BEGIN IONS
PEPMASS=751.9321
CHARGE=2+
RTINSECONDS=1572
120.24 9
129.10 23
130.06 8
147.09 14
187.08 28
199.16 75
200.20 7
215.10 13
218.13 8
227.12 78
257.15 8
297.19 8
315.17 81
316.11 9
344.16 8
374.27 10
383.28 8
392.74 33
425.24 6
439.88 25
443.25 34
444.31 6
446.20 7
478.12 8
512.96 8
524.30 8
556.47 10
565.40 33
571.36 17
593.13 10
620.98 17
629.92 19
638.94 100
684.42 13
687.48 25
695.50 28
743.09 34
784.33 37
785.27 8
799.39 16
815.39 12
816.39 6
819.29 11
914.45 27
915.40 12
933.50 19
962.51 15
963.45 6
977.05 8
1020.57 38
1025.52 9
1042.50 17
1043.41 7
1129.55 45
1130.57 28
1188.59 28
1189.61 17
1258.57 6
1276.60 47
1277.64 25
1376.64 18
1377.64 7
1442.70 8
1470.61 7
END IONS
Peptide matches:
* LLFSQDDIKKPAK (0.99)
Calculated mass: 1501.8504 Da; Error: -0.5 ppm; Intensity explained: 67%; Bond coverage: 12 of 12; Measured neutral mass: 1501.850 Da
Matched peaks:
638.94 → y11²⁺
315.17 → y3
227.12 → b2
199.16 → a2
1276.60 → y11
1129.55 → y10
443.25 → y4
743.09 → precursor-H2O²⁺
565.40 → y10²⁺
1130.57 → y10+i
695.50 → y12²⁺
1188.59 → b10
914.45 → y8
1277.64 → y11+i
129.10 → y1-H2O
629.92 → y11-H2O²⁺
571.36 → y5
1189.61 → b10+i
1042.50 → y9
799.39 → y7
147.09 → y1
684.42 → y6
819.29 → b7
374.27 → b3
556.47 → y10-H2O²⁺
1025.52 → y9-NH3
297.19 → y3-H2O
218.13 → y2
512.96 → y9-H2O²⁺
425.24 → y4-H2O
444.31 → y4+i
1258.57 → y11-H2O

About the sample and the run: Enzyme used for proteolysis: trypsin. Fragmentation was carried out by HCD, with Orbitrap Fusion as the instrument. Fragment tolerance: 0.5 m/z.